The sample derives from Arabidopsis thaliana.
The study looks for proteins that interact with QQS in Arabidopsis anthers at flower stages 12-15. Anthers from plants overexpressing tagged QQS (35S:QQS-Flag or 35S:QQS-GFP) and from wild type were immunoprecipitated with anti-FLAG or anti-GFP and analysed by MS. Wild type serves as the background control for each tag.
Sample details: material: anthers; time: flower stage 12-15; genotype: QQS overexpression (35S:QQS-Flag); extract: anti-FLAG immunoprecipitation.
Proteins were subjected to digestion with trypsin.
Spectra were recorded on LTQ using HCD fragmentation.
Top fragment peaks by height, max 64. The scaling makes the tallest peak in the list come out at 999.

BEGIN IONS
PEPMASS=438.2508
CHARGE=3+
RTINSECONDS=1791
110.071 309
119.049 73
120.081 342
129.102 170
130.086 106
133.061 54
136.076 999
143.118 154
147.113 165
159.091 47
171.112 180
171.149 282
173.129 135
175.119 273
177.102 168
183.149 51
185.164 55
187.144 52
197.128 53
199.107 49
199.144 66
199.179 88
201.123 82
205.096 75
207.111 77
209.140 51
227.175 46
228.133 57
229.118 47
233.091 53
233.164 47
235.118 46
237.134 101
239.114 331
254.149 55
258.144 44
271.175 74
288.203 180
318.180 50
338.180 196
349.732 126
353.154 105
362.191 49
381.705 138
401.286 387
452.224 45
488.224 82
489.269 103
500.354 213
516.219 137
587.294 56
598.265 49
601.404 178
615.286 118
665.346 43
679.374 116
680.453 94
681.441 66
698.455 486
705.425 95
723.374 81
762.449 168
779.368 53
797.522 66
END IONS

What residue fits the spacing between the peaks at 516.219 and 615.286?
Difference 99.067, in line with valine (V) (residue mass 99.068).

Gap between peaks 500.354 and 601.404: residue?
Delta = 101.050; match: threonine (T) (residue mass 101.048).

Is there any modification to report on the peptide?
Modifications to report: none.

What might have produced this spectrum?
YNTHVPTVILR - very high

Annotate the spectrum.
- 136.076: imm. Y
- 698.455: y6
- 401.286: y3
- 239.114: internal TH
- 110.071: imm. H
- 175.119: y1
- 500.354: y4
- 338.180: internal THV
- 288.203: y2
- 171.112: internal PT-CO
- 601.404: y5
- 516.219: b4
- 173.129: internal TV-CO
- 349.732: y6++
- 615.286: b5
- 353.154: internal NTH
- 237.134: internal HV
- 199.179: internal IL-CO
- 201.123: internal TV
- 488.224: a4
- 271.175: y2-NH3
- 797.522: y7
- 587.294: a5
- 197.128: internal VP
- 209.140: internal HV-CO
- 598.265: b5-NH3
- 199.107: internal PT
- 227.175: internal IL
- 452.224: internal NTHV

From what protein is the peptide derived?
Glycine dehydrogenase (decarboxylating) 1, mitochondrial (GLDP1, Q94B78), residues 157 to 167 (other genes whose proteins hold it: 1).